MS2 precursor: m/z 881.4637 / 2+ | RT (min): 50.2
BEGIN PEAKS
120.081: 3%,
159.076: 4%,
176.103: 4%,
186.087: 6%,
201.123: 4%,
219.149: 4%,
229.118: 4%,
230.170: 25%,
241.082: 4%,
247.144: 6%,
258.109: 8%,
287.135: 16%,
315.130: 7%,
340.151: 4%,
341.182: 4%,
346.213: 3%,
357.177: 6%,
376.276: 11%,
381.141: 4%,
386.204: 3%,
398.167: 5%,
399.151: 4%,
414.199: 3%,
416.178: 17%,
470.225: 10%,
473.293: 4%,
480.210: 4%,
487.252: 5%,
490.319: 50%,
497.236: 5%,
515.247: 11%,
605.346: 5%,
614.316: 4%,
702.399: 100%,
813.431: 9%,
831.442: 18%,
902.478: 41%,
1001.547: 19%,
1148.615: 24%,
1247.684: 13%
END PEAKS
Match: TGQEVVFVAEPDNK[TMT6plex]
Certainty: 0.99
Mods: a TMT 6/10/11-plex tag on K14
Molecular formula: C75[13C]4H125N18[15N]O26
Theoretical neutral mass: 1760.9148 Da
Intensity explained: 92%
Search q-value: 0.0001
Source protein: Dolichyl-diphosphooligosaccharide--protein glycosyltransferase subunit 2 (Rpn2, Q9DBG6)
Protein's organism: Mus musculus
Peaks accounted for:
BEGIN PEAKS
120.081: 3% (immonium F),
159.076: 4% (b2+),
176.103: 4% (?),
186.087: 6% (int GQ),
201.123: 4% (int EV-CO),
219.149: 4% (int VF-CO),
229.118: 4% (int EV),
230.170: 25% (tag ion),
241.082: 4% (?),
247.144: 6% (int VF),
258.109: 8% (int QE),
287.135: 16% (b3+),
315.130: 7% (int GQE),
340.151: 4% (?),
341.182: 4% (?),
346.213: 3% (int VVF),
357.177: 6% (int QEV),
376.276: 11% (y1+),
381.141: 4% (?),
386.204: 3% (?),
398.167: 5% (b4-H2O+),
399.151: 4% (b4-NH3+),
414.199: 3% (int GQEV),
416.178: 17% (b4+),
470.225: 10% (?),
473.293: 4% (y2-NH3+),
480.210: 4% (?),
487.252: 5% (a5+),
490.319: 50% (y2+),
497.236: 5% (b5-H2O+),
515.247: 11% (b5+),
605.346: 5% (y3+),
614.316: 4% (b6+),
702.399: 100% (y4+),
813.431: 9% (y5-H2O+),
831.442: 18% (y5+),
902.478: 41% (y6+),
1001.547: 19% (y7+),
1148.615: 24% (y8+),
1247.684: 13% (y9+)
END PEAKS

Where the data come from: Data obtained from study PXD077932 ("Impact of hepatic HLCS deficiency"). The sample derives from Mus musculus. Cleavage enzyme: trypsin. Setup: Orbitrap Fusion Lumos, HCD.